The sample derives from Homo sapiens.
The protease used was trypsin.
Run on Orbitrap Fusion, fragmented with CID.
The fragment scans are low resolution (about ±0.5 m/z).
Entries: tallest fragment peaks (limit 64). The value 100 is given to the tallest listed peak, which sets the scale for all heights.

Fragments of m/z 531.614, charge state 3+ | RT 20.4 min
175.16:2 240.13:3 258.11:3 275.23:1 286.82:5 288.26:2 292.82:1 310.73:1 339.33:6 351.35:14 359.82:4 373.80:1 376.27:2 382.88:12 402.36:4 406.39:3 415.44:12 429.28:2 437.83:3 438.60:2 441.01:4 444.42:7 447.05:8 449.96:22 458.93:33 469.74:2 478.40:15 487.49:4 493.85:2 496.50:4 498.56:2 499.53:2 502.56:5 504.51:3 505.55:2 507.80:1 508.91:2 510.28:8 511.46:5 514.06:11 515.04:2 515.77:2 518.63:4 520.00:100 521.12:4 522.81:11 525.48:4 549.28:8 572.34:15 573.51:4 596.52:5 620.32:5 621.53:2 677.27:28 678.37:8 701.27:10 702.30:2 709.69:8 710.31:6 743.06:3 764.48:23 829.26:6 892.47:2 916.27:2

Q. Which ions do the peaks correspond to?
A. 175.16 is y1+ +R | 402.36 is y3+ +NI | 549.28 is y4+ +M(ox) | 620.32 is y5+ +A | 677.27 is y6+ +G | 339.33 is y6++ | 764.48 is y7+ +S | 382.88 is y7++ | 444.42 is b2+ +(tmt)-TL | 572.34 is b3+ +Q | 701.27 is b4+ +E | 351.35 is b4++ | 415.44 is b5++ +Q | 458.93 is b6++ +S | 487.49 is b7++ +G | 522.81 is b8++ +A | 596.52 is b9++ +M(ox) | 709.69 is b11++ +NI | 449.96 is b6-H2O++ | 478.40 is b7-H2O++ | 514.06 is b8-H2O++ | 573.51 is b3+ iso1 | 678.37 is y6+ iso1 | 702.30 is b4+ iso1

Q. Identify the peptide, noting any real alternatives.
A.
#1 (tmt)-TLQEQSGAM(ox)NIR 99%

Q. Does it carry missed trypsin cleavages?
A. None present.

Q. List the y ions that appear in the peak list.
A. y1, y3, y4, y5, y6 and y7.

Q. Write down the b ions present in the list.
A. b2, b3, b4, b5, b6, b7, b8, b9 and b11.

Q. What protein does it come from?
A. Vacuolar protein sorting-associated protein 52 homolog (VPS52, Q8N1B4), residues 146 to 157.